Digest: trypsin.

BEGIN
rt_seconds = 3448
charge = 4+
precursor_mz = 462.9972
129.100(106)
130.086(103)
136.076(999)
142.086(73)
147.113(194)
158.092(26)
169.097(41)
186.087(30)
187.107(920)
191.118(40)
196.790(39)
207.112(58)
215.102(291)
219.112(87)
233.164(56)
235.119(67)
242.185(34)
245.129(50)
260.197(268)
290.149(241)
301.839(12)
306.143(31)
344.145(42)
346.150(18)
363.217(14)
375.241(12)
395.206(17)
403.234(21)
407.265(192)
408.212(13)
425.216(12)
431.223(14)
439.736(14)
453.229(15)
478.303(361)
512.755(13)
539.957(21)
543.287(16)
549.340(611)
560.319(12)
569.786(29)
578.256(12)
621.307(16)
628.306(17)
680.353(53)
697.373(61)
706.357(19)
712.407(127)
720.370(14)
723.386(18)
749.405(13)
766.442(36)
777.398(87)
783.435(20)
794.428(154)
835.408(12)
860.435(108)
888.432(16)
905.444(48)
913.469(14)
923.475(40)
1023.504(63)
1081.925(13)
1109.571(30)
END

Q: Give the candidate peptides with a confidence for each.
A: DVEPHKFVNAYAAFLK (prob. 99%)

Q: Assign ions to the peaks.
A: y1 147.113, y2 260.197, y3 407.265, y4 478.303, y5 549.340, y6 712.407, y7 783.435, b2 215.102, b3 344.145, b5 578.256, b6 706.357, y1-NH3 130.086, y2-H2O 242.185, b7-H2O 835.408, a2 187.107, internal-NA-CO 158.092, internal-NA 186.087, internal-AF-CO 191.118, internal-AF 219.112, internal-PH 235.119, internal-AAF 290.149, internal-AYA 306.143, internal-PHK 363.217, internal-KFV 375.241, internal-AAFL 403.234, imm(Y) 136.076

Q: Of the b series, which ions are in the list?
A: b2, b3, b5 and b6.

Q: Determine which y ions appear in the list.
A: y1, y2, y3, y4, y5, y6 and y7.

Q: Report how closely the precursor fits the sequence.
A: The calculated m/z equals 462.9965; accordingly, the error equals +1.4 ppm.